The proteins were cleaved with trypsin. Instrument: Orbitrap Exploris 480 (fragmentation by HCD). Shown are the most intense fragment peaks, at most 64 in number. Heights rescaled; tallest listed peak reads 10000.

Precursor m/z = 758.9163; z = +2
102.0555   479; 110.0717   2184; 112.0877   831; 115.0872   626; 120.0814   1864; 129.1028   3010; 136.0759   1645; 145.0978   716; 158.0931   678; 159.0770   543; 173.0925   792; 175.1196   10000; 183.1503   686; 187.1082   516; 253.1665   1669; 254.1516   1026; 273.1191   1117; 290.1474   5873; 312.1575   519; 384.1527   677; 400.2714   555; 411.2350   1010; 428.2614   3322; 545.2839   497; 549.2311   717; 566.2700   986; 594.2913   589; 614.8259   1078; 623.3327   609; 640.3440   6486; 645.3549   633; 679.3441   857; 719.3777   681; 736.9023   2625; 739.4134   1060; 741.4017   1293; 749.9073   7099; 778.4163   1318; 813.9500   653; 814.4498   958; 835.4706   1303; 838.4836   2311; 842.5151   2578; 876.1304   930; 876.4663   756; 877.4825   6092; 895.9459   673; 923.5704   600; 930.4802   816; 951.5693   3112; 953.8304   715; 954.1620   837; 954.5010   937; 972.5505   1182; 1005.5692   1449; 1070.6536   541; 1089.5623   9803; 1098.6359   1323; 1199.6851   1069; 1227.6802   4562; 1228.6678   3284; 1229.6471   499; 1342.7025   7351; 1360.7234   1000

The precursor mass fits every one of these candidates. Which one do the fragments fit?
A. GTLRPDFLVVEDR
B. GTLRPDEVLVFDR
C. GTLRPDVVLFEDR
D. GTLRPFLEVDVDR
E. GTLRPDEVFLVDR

Which one? C, GTLRPDVVLFEDR. Matched b and y ions per candidate: 12 for A, 11 for B, 17 for C, 9 for D and 11 for E.

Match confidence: 99%
Fragment annotation: 175.12 [y1]; 1089.56 [y9]; 1342.70 [b12]; 749.91 [parent-H2O++]; 640.34 [b6]; 877.48 [y7]; 290.15 [y2]; 1227.68 [b11]; 428.26 [b4]; 951.57 [b9]; 838.48 [b8]; 120.08 [imm F]; 1098.64 [b10]; 778.42 [y6]; 273.12 [y2-NH3]; 614.83 [y10-NH3++]; 1199.69 [a11]; 739.41 [b7]; 254.15 [b3-H2O]; 411.24 [b4-NH3]; 679.34 [y5]; 112.09 [imm R-NH3]; 549.23 [y4-NH3]; 158.09 [y1-NH3]; 623.33 [y10++]; 923.57 [a9]; 400.27 [a4]; 159.08 [b2]; 312.16 [internal-PDV]; 545.28 [y9++]; 102.06 [imm E]